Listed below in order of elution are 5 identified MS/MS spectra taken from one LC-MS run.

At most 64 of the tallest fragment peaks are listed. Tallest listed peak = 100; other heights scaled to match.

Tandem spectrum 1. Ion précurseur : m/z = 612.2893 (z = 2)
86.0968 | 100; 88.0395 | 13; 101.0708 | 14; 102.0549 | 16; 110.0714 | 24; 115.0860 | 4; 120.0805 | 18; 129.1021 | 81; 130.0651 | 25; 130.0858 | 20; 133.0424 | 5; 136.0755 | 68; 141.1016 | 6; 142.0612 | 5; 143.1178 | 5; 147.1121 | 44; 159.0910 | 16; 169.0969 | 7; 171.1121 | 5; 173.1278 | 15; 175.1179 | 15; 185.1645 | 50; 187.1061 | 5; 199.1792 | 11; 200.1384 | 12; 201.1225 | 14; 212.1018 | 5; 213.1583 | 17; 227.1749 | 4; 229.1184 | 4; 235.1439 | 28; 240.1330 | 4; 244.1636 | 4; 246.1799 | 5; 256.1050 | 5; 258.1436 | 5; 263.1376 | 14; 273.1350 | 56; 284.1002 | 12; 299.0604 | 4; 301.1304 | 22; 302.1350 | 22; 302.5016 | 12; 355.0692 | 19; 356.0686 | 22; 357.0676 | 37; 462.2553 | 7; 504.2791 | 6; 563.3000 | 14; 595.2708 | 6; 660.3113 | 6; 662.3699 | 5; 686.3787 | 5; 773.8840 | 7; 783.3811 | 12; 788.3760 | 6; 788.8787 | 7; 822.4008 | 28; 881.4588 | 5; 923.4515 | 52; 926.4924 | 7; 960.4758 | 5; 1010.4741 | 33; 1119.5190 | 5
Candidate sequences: {"NWTC(cam)VTSVEK": "near certain, 99%"}
Error: -1.0 ppm
Explained intensity: 34%
Precursor neutral mass: 1222.564 Da
Peak identities:
86.0968 | 100 <n/a>; 88.0395 | 13 <n/a>; 101.0708 | 14 <n/a>; 102.0549 | 16 <immonium E>; 110.0714 | 24 <n/a>; 115.0860 | 4 <n/a>; 120.0805 | 18 <n/a>; 129.1021 | 81 <y1-H2O+>; 130.0651 | 25 <n/a>; 130.0858 | 20 <y1-NH3+>; 133.0424 | 5 <immonium C(cam)>; 136.0755 | 68 <n/a>; 141.1016 | 6 <n/a>; 142.0612 | 5 <n/a>; 143.1178 | 5 <n/a>; 147.1121 | 44 <y1+>; 159.0910 | 16 <immonium W>; 169.0969 | 7 <n/a>; 171.1121 | 5 <n/a>; 173.1278 | 15 <n/a>; 175.1179 | 15 <n/a>; 185.1645 | 50 <n/a>; 187.1061 | 5 <n/a>; 199.1792 | 11 <n/a>; 200.1384 | 12 <n/a>; 201.1225 | 14 <n/a>; 212.1018 | 5 <n/a>; 213.1583 | 17 <n/a>; 227.1749 | 4 <n/a>; 229.1184 | 4 <n/a>; 235.1439 | 28 <n/a>; 240.1330 | 4 <n/a>; 244.1636 | 4 <n/a>; 246.1799 | 5 <n/a>; 256.1050 | 5 <n/a>; 258.1436 | 5 <y2-H2O+>; 263.1376 | 14 <n/a>; 273.1350 | 56 <a2+>; 284.1002 | 12 <b2-NH3+>; 299.0604 | 4 <n/a>; 301.1304 | 22 <b2+>; 302.1350 | 22 <n/a>; 302.5016 | 12 <n/a>; 355.0692 | 19 <n/a>; 356.0686 | 22 <n/a>; 357.0676 | 37 <n/a>; 462.2553 | 7 <y4+>; 504.2791 | 6 <n/a>; 563.3000 | 14 <y5+>; 595.2708 | 6 <n/a>; 660.3113 | 6 <n/a>; 662.3699 | 5 <y6+>; 686.3787 | 5 <n/a>; 773.8840 | 7 <n/a>; 783.3811 | 12 <n/a>; 788.3760 | 6 <n/a>; 788.8787 | 7 <n/a>; 822.4008 | 28 <y7+>; 881.4588 | 5 <n/a>; 923.4515 | 52 <y8+>; 926.4924 | 7 <n/a>; 960.4758 | 5 <n/a>; 1010.4741 | 33 <n/a>; 1119.5190 | 5 <n/a>

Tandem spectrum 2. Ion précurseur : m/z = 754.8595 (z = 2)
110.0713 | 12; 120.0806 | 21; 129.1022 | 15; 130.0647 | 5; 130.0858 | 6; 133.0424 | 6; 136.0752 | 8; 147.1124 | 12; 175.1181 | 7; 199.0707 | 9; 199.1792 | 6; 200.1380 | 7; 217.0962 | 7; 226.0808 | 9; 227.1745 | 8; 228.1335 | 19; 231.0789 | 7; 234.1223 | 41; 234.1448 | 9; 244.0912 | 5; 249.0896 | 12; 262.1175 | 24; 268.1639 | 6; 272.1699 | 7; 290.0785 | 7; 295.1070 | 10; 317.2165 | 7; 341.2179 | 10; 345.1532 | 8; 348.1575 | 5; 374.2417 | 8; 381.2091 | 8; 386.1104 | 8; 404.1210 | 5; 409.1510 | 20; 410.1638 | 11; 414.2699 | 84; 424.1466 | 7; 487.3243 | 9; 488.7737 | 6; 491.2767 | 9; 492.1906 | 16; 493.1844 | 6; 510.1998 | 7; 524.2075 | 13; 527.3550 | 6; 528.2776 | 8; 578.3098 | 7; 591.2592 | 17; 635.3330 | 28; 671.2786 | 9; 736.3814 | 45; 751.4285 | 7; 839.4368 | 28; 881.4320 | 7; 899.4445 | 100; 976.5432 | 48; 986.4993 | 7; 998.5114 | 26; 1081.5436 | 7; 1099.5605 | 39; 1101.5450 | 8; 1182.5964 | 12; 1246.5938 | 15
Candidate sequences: {"ENC(cam)EPQTYGIGLK": "very likely, 90%"}
Error: +4.5 ppm
Explained intensity: 16%
Precursor neutral mass: 1507.704 Da
Peak identities:
110.0713 | 12 <n/a>; 120.0806 | 21 <n/a>; 129.1022 | 15 <y1-H2O+>; 130.0647 | 5 <n/a>; 130.0858 | 6 <y1-NH3+>; 133.0424 | 6 <immonium C(cam)>; 136.0752 | 8 <immonium Y>; 147.1124 | 12 <y1+>; 175.1181 | 7 <n/a>; 199.0707 | 9 <n/a>; 199.1792 | 6 <n/a>; 200.1380 | 7 <n/a>; 217.0962 | 7 <n/a>; 226.0808 | 9 <b2-H2O+>; 227.1745 | 8 <n/a>; 228.1335 | 19 <n/a>; 231.0789 | 7 <n/a>; 234.1223 | 41 <n/a>; 234.1448 | 9 <n/a>; 244.0912 | 5 <b2+>; 249.0896 | 12 <n/a>; 262.1175 | 24 <n/a>; 268.1639 | 6 <n/a>; 272.1699 | 7 <n/a>; 290.0785 | 7 <n/a>; 295.1070 | 10 <n/a>; 317.2165 | 7 <y3+>; 341.2179 | 10 <n/a>; 345.1532 | 8 <n/a>; 348.1575 | 5 <n/a>; 374.2417 | 8 <n/a>; 381.2091 | 8 <n/a>; 386.1104 | 8 <b3-H2O+>; 404.1210 | 5 <b3+>; 409.1510 | 20 <n/a>; 410.1638 | 11 <n/a>; 414.2699 | 84 <n/a>; 424.1466 | 7 <n/a>; 487.3243 | 9 <y5+>; 488.7737 | 6 <y9++>; 491.2767 | 9 <n/a>; 492.1906 | 16 <n/a>; 493.1844 | 6 <n/a>; 510.1998 | 7 <n/a>; 524.2075 | 13 <n/a>; 527.3550 | 6 <n/a>; 528.2776 | 8 <n/a>; 578.3098 | 7 <n/a>; 591.2592 | 17 <n/a>; 635.3330 | 28 <n/a>; 671.2786 | 9 <n/a>; 736.3814 | 45 <n/a>; 751.4285 | 7 <y7+>; 839.4368 | 28 <n/a>; 881.4320 | 7 <n/a>; 899.4445 | 100 <n/a>; 976.5432 | 48 <y9+>; 986.4993 | 7 <n/a>; 998.5114 | 26 <n/a>; 1081.5436 | 7 <n/a>; 1099.5605 | 39 <n/a>; 1101.5450 | 8 <n/a>; 1182.5964 | 12 <n/a>; 1246.5938 | 15 <n/a>

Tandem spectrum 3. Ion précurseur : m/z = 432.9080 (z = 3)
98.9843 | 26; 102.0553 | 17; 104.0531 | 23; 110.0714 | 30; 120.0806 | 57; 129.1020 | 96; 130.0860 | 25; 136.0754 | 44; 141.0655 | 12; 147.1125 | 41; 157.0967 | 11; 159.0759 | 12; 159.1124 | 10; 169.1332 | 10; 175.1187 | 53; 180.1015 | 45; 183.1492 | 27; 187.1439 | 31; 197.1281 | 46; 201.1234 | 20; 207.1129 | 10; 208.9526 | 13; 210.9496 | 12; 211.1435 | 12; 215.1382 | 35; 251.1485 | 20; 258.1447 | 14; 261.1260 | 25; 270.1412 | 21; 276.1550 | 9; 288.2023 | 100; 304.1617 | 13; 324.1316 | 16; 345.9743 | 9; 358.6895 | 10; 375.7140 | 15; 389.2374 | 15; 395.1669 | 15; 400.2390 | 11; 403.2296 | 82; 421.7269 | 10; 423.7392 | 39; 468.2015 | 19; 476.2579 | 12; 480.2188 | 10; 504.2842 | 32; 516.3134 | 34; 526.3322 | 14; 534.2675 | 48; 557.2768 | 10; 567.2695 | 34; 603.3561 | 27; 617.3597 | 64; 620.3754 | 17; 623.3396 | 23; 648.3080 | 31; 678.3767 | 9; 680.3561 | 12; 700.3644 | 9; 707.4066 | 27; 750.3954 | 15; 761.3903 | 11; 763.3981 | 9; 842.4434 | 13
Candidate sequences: {"LHGC(cam)VLTLVER": "near certain, 99%"}
Error: +0.1 ppm
Explained intensity: 24%
Precursor neutral mass: 1295.702 Da
Peak identities:
98.9843 | 26 <n/a>; 102.0553 | 17 <immonium E>; 104.0531 | 23 <n/a>; 110.0714 | 30 <immonium H>; 120.0806 | 57 <n/a>; 129.1020 | 96 <n/a>; 130.0860 | 25 <n/a>; 136.0754 | 44 <n/a>; 141.0655 | 12 <n/a>; 147.1125 | 41 <n/a>; 157.0967 | 11 <n/a>; 159.0759 | 12 <n/a>; 159.1124 | 10 <n/a>; 169.1332 | 10 <n/a>; 175.1187 | 53 <y1+>; 180.1015 | 45 <n/a>; 183.1492 | 27 <n/a>; 187.1439 | 31 <n/a>; 197.1281 | 46 <n/a>; 201.1234 | 20 <n/a>; 207.1129 | 10 <n/a>; 208.9526 | 13 <n/a>; 210.9496 | 12 <n/a>; 211.1435 | 12 <n/a>; 215.1382 | 35 <n/a>; 251.1485 | 20 <b2+>; 258.1447 | 14 <n/a>; 261.1260 | 25 <n/a>; 270.1412 | 21 <n/a>; 276.1550 | 9 <n/a>; 288.2023 | 100 <n/a>; 304.1617 | 13 <y2+>; 324.1316 | 16 <n/a>; 345.9743 | 9 <n/a>; 358.6895 | 10 <n/a>; 375.7140 | 15 <n/a>; 389.2374 | 15 <n/a>; 395.1669 | 15 <n/a>; 400.2390 | 11 <n/a>; 403.2296 | 82 <y3+>; 421.7269 | 10 <n/a>; 423.7392 | 39 <n/a>; 468.2015 | 19 <b4+>; 476.2579 | 12 <n/a>; 480.2188 | 10 <n/a>; 504.2842 | 32 <n/a>; 516.3134 | 34 <y4+>; 526.3322 | 14 <n/a>; 534.2675 | 48 <n/a>; 557.2768 | 10 <n/a>; 567.2695 | 34 <b5+>; 603.3561 | 27 <n/a>; 617.3597 | 64 <y5+>; 620.3754 | 17 <n/a>; 623.3396 | 23 <n/a>; 648.3080 | 31 <n/a>; 678.3767 | 9 <n/a>; 680.3561 | 12 <b6+>; 700.3644 | 9 <n/a>; 707.4066 | 27 <n/a>; 750.3954 | 15 <n/a>; 761.3903 | 11 <n/a>; 763.3981 | 9 <b7-H2O+>; 842.4434 | 13 <n/a>

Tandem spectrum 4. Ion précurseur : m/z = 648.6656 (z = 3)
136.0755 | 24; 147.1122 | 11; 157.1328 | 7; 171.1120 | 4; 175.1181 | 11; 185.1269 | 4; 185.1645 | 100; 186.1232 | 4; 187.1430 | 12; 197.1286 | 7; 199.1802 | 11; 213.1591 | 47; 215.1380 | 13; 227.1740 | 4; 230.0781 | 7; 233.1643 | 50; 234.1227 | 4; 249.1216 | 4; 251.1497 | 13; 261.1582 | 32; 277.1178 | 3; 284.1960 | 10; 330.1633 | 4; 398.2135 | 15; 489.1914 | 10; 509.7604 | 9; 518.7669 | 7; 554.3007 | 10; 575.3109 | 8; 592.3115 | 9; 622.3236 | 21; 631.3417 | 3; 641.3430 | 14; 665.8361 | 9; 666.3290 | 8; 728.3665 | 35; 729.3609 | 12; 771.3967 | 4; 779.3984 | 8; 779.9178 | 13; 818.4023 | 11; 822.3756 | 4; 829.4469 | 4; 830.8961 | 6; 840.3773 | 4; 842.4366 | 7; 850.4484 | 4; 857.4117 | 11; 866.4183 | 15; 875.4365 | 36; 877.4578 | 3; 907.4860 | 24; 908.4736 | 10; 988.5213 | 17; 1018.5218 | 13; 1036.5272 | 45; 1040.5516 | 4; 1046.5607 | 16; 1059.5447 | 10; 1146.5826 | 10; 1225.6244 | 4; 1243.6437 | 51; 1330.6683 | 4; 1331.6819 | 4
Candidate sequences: {"VIATDNSPSALFSSGVHNK": "near certain, 99%"}
Error: +0.1 ppm
Explained intensity: 55%
Precursor neutral mass: 1942.975 Da
Peak identities:
136.0755 | 24 <n/a>; 147.1122 | 11 <y1+>; 157.1328 | 7 <int IA-CO>; 171.1120 | 4 <n/a>; 175.1181 | 11 <n/a>; 185.1269 | 4 <int IA>; 185.1645 | 100 <a2+>; 186.1232 | 4 <n/a>; 187.1430 | 12 <n/a>; 197.1286 | 7 <n/a>; 199.1802 | 11 <n/a>; 213.1591 | 47 <b2+>; 215.1380 | 13 <n/a>; 227.1740 | 4 <n/a>; 230.0781 | 7 <int DN>; 233.1643 | 50 <n/a>; 234.1227 | 4 <n/a>; 249.1216 | 4 <n/a>; 251.1497 | 13 <n/a>; 261.1582 | 32 <y2+>; 277.1178 | 3 <n/a>; 284.1960 | 10 <b3+>; 330.1633 | 4 <n/a>; 398.2135 | 15 <y3+>; 489.1914 | 10 <n/a>; 509.7604 | 9 <n/a>; 518.7669 | 7 <n/a>; 554.3007 | 10 <y5+>; 575.3109 | 8 <n/a>; 592.3115 | 9 <n/a>; 622.3236 | 21 <y12++>; 631.3417 | 3 <n/a>; 641.3430 | 14 <y6+>; 665.8361 | 9 <y13++>; 666.3290 | 8 <n/a>; 728.3665 | 35 <y7+>; 729.3609 | 12 <n/a>; 771.3967 | 4 <n/a>; 779.3984 | 8 <n/a>; 779.9178 | 13 <n/a>; 818.4023 | 11 <n/a>; 822.3756 | 4 <y16-NH3++>; 829.4469 | 4 <n/a>; 830.8961 | 6 <y16++>; 840.3773 | 4 <n/a>; 842.4366 | 7 <n/a>; 850.4484 | 4 <n/a>; 857.4117 | 11 <y8-H2O+>; 866.4183 | 15 <y17++>; 875.4365 | 36 <y8+>; 877.4578 | 3 <n/a>; 907.4860 | 24 <n/a>; 908.4736 | 10 <n/a>; 988.5213 | 17 <y9+>; 1018.5218 | 13 <n/a>; 1036.5272 | 45 <n/a>; 1040.5516 | 4 <n/a>; 1046.5607 | 16 <n/a>; 1059.5447 | 10 <y10+>; 1146.5826 | 10 <y11+>; 1225.6244 | 4 <y12-H2O+>; 1243.6437 | 51 <y12+>; 1330.6683 | 4 <y13+>; 1331.6819 | 4 <y13+ 13C>

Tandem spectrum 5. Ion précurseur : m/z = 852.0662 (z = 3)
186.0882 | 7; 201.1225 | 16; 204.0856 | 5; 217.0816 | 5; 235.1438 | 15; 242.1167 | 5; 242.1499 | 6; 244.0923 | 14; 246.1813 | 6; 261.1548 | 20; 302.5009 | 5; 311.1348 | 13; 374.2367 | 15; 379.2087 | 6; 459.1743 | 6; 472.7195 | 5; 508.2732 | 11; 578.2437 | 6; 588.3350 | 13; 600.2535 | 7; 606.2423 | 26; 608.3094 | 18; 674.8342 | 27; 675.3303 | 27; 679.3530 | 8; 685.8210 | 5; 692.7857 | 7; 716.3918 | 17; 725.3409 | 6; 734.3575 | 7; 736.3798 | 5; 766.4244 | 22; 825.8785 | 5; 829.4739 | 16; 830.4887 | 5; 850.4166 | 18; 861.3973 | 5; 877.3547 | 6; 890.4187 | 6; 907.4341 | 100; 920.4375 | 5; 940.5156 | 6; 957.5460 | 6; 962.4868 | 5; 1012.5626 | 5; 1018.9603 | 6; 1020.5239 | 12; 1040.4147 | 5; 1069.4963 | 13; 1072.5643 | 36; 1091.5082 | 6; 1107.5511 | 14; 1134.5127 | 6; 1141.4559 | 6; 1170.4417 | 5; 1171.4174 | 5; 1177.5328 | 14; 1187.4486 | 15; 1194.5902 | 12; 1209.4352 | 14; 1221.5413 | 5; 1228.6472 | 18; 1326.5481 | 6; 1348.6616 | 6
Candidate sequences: {"YVNM(ox)HTDYTGQGVDQLQDVINK": "near certain, 99%"}
Error: -1.5 ppm
Explained intensity: 24%
Precursor neutral mass: 2553.177 Da
Peak identities:
186.0882 | 7 <n/a>; 201.1225 | 16 <n/a>; 204.0856 | 5 <n/a>; 217.0816 | 5 <n/a>; 235.1438 | 15 <a2+>; 242.1167 | 5 <n/a>; 242.1499 | 6 <n/a>; 244.0923 | 14 <n/a>; 246.1813 | 6 <n/a>; 261.1548 | 20 <y2+>; 302.5009 | 5 <n/a>; 311.1348 | 13 <n/a>; 374.2367 | 15 <y3+>; 379.2087 | 6 <n/a>; 459.1743 | 6 <n/a>; 472.7195 | 5 <n/a>; 508.2732 | 11 <n/a>; 578.2437 | 6 <n/a>; 588.3350 | 13 <y5+>; 600.2535 | 7 <n/a>; 606.2423 | 26 <n/a>; 608.3094 | 18 <n/a>; 674.8342 | 27 <n/a>; 675.3303 | 27 <n/a>; 679.3530 | 8 <n/a>; 685.8210 | 5 <n/a>; 692.7857 | 7 <n/a>; 716.3918 | 17 <y6+>; 725.3409 | 6 <n/a>; 734.3575 | 7 <n/a>; 736.3798 | 5 <n/a>; 766.4244 | 22 <n/a>; 825.8785 | 5 <n/a>; 829.4739 | 16 <y7+>; 830.4887 | 5 <n/a>; 850.4166 | 18 <n/a>; 861.3973 | 5 <n/a>; 877.3547 | 6 <b7+>; 890.4187 | 6 <n/a>; 907.4341 | 100 <n/a>; 920.4375 | 5 <n/a>; 940.5156 | 6 <y8-NH3+>; 957.5460 | 6 <y8+>; 962.4868 | 5 <n/a>; 1012.5626 | 5 <n/a>; 1018.9603 | 6 <n/a>; 1020.5239 | 12 <n/a>; 1040.4147 | 5 <b8+>; 1069.4963 | 13 <n/a>; 1072.5643 | 36 <y9+>; 1091.5082 | 6 <n/a>; 1107.5511 | 14 <n/a>; 1134.5127 | 6 <n/a>; 1141.4559 | 6 <b9+>; 1170.4417 | 5 <n/a>; 1171.4174 | 5 <n/a>; 1177.5328 | 14 <n/a>; 1187.4486 | 15 <n/a>; 1194.5902 | 12 <n/a>; 1209.4352 | 14 <n/a>; 1221.5413 | 5 <n/a>; 1228.6472 | 18 <y11+>; 1326.5481 | 6 <b11+>; 1348.6616 | 6 <n/a>

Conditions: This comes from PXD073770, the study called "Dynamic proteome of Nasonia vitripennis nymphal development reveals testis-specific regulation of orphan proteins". Sample source (organism): Nasonia vitripennis. Proteomic profiling of heads, legs and testes of Nasonia vitripennis males across four successive pupal stages (white, red-eyed white, bicolor, black nymph), with a focus on testis differentiation. Each tissue and stage was sampled as three independent pools of 64 wasps. Proteolytic enzyme: trypsin. Instrument = Q Exactive HF.